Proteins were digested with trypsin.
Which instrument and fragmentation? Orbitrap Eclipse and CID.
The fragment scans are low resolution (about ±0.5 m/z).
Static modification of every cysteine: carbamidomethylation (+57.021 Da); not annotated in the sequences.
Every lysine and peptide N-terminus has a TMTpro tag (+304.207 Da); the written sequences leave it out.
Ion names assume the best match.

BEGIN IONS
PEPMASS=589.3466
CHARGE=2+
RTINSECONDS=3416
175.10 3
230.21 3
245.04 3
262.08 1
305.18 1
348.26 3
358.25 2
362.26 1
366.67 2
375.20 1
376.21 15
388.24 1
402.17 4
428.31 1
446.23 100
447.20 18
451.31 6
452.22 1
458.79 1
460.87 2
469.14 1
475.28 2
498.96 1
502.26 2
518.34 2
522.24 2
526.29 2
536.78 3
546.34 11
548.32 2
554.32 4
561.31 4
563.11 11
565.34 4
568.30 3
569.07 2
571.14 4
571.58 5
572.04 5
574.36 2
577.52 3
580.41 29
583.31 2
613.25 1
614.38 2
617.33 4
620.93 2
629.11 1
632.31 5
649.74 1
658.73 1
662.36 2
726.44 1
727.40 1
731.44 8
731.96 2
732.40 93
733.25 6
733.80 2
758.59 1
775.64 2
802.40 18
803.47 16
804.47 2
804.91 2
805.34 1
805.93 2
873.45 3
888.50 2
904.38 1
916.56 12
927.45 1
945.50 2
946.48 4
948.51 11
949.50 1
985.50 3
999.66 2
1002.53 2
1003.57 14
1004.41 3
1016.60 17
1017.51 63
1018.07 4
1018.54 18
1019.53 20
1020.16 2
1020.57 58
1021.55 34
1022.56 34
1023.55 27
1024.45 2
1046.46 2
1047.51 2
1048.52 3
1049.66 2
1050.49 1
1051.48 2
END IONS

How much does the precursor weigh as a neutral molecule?
In daltons, 1176.679, from (m/z − 1.00728) × 2.

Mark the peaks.
175.10 = y1 +R, 446.23 = y4 +ALS, 561.31 = y5 +D, 632.31 = y6 +A, 731.44 = y7 +V, 802.40 = y8 +A, 376.21 = b1 +A, 546.34 = b3 +AV, 617.33 = b4 +A, 732.40 = b5 +D, 803.47 = b6 +A, 916.56 = b7 +L, 1003.57 = b8 +S, 245.04 = y2-NH3, 985.50 = b8-H2O, 348.26 = a1, 518.34 = a3, 580.41 = precursor-H2O^2, 733.25 = b5 13C, 804.47 = b6 13C, 1004.41 = b8 13C

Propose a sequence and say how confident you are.
AAVADALSR (almost certain)

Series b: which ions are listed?
b1, b3, b4, b5, b6, b7 and b8.

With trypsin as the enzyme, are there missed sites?
There are none.